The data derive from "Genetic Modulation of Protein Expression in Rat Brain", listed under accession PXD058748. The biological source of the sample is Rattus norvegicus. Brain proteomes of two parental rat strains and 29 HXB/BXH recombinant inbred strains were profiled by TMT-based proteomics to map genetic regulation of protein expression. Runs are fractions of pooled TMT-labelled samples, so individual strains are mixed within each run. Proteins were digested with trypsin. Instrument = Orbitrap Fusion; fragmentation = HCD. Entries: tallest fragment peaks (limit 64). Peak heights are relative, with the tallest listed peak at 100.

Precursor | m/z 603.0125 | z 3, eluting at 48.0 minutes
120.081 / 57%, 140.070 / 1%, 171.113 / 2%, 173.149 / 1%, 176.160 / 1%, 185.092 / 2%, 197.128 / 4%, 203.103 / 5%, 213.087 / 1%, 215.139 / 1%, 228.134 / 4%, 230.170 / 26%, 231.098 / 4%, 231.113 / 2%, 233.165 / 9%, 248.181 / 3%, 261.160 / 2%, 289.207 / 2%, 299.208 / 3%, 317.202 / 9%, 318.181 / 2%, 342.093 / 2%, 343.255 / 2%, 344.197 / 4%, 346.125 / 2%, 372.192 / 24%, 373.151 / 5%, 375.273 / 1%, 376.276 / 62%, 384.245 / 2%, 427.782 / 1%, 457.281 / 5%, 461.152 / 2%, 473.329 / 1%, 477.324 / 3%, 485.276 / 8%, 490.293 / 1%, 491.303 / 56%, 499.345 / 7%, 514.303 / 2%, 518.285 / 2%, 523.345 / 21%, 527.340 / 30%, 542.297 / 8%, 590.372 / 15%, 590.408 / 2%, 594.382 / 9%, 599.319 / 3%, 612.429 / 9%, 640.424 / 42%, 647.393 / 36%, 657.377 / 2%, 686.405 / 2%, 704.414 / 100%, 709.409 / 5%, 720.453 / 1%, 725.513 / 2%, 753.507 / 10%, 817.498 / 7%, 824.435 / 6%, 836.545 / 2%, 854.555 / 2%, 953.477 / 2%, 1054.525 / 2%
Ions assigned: y1 +K[+229.1629] at 376.276, y2 +F at 523.345, y3 +A at 594.382, y4 +D at 709.409, y5 +D at 824.435, y6 +E at 953.477, y7 +T at 1054.525, b1 +[+229.1629]-S at 317.202, b3 +PL at 527.340, b4 +L at 640.424, b5 +I at 753.507, b6 +T at 854.555, b6-H2O at 836.545, a1 at 289.207, a3 at 499.345, a4 at 612.429, a5 at 725.513, int. IT-H2O at 197.128, int. TE-CO at 203.103, int. TE-H2O at 213.087, int. IT at 215.139, int. TE at 231.098, int. TED at 346.125, int. TEDD at 461.152, imm. F at 120.081, whole tag at 230.170
Possible identities:
- [+229.1629]-SPLLITEDDAFK[+229.1629] 0.99
Chemical formula: C77[13C]8H137N15[15N]2O25 | Error: -1.3 ppm | Intensity explained: 50% | Bonds covered: 10 of 11 | Stretches of unproven order: P2-L3